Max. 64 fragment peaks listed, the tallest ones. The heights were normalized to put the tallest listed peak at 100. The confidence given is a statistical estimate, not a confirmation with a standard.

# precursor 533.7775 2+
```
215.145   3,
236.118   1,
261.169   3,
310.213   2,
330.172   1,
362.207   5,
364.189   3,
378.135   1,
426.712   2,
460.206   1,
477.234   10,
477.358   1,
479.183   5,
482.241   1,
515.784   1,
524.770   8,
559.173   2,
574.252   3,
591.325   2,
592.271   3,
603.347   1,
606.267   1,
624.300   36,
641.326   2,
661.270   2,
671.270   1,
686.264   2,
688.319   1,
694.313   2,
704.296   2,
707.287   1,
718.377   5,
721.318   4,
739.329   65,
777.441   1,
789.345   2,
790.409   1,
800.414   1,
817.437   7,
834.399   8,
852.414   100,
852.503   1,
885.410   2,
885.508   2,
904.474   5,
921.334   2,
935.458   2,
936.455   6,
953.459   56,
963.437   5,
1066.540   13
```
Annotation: y7 at 852.414; y6 at 739.329; y8 at 953.459; y5 at 624.300; prec at 1066.540; y4 at 477.234; prec-18^2+ at 524.770; y7-18 at 834.399; int. DFDT at 479.183; y3 at 362.207; y6-18 at 721.318; b3-18 at 310.213; y8-18 at 935.458; y7^2+ at 426.712; y4-17 at 460.206
Assignment: LTLDFDTNK - 0.99
PTMs: none; Theoretical neutral mass: 1065.5342 Da; Explained intensity: 80%

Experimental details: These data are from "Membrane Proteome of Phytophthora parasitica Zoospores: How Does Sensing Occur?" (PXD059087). Taxonomy: Phytophthora nicotianae. Conditions of this sample: material: zoospore flagella membrane fraction; time: zoospore stage; medium: V8 liquid medium, then 2% water agar for 7 days, zoospores released in water; extract: membrane-enriched (Mem-PER), SDS-PAGE gel band in-gel tryptic digest. enzyme=trypsin. Spectrometer: timsTOF Pro.